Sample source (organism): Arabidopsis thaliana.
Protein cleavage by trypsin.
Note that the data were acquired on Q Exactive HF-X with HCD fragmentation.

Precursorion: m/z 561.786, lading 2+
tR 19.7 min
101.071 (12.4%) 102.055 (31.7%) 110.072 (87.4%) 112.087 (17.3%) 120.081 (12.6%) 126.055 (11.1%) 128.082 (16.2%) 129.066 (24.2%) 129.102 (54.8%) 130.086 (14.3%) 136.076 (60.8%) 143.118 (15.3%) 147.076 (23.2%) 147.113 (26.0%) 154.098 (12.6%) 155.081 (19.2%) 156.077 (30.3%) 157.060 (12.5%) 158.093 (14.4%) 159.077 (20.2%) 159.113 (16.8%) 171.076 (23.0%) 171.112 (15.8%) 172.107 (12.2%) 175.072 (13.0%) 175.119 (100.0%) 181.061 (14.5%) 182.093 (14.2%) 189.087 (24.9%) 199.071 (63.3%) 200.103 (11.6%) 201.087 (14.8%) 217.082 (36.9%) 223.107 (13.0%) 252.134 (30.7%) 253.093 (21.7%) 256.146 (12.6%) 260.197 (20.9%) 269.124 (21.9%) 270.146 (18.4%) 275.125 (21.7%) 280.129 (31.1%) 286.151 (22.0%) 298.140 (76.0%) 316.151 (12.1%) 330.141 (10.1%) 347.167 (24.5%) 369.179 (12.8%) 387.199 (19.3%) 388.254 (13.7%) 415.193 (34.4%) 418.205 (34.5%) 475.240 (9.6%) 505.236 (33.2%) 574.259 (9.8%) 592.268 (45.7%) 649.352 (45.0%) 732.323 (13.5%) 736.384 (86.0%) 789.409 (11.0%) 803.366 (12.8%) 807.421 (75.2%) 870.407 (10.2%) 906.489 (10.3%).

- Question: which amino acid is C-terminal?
  Lysine, symbol K.

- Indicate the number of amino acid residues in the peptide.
  Peptide length = 12 residues.

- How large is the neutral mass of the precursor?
  1121.557 Da, which is the difference m/z − 1.00728 multiplied by 2.

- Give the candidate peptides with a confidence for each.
  ESVASSSSGALK
Probability: 99%
Lower-ranked matches: nothing close

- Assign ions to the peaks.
  - y8, 736.38
- b3-H2O, 298.14
- y9, 807.42
- b2-H2O, 199.07
- y1-H2O, 129.10
- y7, 649.35
- b2, 217.08
- a1, 102.06
- y1, 147.11
- a2, 189.09
- y2, 260.20
- y1-NH3, 130.09
- y4, 388.25
- b4-H2O, 369.18
- b3, 316.15
- y9-H2O, 789.41
- y10, 906.49

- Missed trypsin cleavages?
  The peptide contains none.